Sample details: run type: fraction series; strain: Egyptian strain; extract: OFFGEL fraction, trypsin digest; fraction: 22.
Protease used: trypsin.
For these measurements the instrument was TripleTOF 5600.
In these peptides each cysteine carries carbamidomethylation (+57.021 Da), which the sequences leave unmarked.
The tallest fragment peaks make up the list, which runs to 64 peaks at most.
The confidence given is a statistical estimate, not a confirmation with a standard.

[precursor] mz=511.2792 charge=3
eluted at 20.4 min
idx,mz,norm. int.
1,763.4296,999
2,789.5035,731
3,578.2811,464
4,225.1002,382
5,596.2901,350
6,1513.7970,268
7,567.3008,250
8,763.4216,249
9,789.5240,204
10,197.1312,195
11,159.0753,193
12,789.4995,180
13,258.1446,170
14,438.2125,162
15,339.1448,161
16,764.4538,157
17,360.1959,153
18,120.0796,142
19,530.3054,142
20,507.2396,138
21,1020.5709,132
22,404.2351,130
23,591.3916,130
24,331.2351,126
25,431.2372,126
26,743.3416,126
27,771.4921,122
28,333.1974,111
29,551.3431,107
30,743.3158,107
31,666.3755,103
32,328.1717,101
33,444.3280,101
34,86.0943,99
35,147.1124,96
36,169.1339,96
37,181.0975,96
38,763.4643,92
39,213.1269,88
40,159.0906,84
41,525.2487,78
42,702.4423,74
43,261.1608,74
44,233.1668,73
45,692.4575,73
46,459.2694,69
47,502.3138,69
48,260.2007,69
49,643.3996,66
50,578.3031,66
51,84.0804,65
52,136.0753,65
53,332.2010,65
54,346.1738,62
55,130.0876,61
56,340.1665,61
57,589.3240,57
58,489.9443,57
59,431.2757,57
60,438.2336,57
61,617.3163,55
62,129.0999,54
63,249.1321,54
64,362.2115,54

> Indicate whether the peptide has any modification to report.
Yes, list oxidation on M7.

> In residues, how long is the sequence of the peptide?
14 amino acid residues.

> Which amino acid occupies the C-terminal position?
Lysine, i.e. K.

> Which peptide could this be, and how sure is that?
- SHNVSAM[+15.9949]PTFIALK, probability 0.99

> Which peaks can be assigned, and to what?
y1 at 147.11, y2 at 260.20, y3 at 331.24, y4 at 444.33, y5 at 591.39, y6 at 692.46, y7 at 789.50, b2 at 225.10, b3 at 339.14, b4 at 438.21, b5 at 525.25, b6 at 596.29, b7 at 743.32, y1-NH3 at 130.09, y7-H2O at 771.49, b5-H2O at 507.24, b6-H2O at 578.28, precursor-CH4SO+++ at 489.94, int VSA at 258.14, int PTF-H2O at 328.17, int FIA at 332.20, int PTF at 346.17, int TFI at 362.21, int PTFI at 459.27, int PTFIA at 530.31, imm. K-NH3 at 84.08, imm. L/I at 86.09, imm. F at 120.08

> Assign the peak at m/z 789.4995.
m/z 789.4995 represents y7, namely the last 7 residues (PTFIALK), charge 1+.

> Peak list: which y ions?
y1, y2, y3, y4, y5, y6 and y7.